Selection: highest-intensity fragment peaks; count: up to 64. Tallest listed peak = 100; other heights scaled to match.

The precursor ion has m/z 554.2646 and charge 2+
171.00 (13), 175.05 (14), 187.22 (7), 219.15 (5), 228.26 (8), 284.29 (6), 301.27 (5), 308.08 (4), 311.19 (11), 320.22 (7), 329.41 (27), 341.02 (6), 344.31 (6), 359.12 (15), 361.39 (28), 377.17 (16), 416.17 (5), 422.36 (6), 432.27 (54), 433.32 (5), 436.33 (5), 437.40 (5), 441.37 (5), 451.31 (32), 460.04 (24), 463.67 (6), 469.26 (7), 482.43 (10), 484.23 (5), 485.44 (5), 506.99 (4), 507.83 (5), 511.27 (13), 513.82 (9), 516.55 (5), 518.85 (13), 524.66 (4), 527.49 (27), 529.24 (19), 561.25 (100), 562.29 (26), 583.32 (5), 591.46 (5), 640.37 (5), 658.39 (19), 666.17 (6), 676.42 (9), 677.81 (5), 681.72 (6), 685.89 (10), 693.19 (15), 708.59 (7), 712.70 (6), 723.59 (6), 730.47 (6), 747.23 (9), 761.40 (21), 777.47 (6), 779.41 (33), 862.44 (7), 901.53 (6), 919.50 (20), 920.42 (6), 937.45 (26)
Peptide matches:
- GLGTW[+31.9898]EAWR - 90%
Molecular formula: C50H70N14O15
Monoisotopic mass: 1106.5145 Da
Share of listed intensity explained: 56%
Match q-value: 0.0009
Order not fixed by the main ion series: G1-L2
Fragment annotation: b2 at 171.00, y1 at 175.05, b3 at 228.26, b4-H2O at 311.19, b4 at 329.41, y2 at 361.39, y3 at 432.27, y3 isotope at 433.32, y7^2 at 469.26, b5-H2O at 529.24, y4 at 561.25, y4 isotope at 562.29, b6-H2O at 658.39, b6 at 676.42, b7 at 747.23, y5-H2O at 761.40, y5 at 779.41, y6-H2O at 862.44, y7-H2O at 919.50, y7 at 937.45

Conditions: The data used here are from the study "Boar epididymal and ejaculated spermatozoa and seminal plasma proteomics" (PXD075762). Organism(s): Sus scrofa domesticus. The sample: strain: Pietrain; material: ejaculated spermatozoa; health: mature fertile; fraction: gel band 18; extract: SDS extraction, SDS-PAGE in-gel tryptic digest. Peptides were generated by digestion with trypsin. The instrument in this experiment was LTQ Orbitrap Velos; ions were fragmented by CID. Fragment tolerance: 0.5 m/z.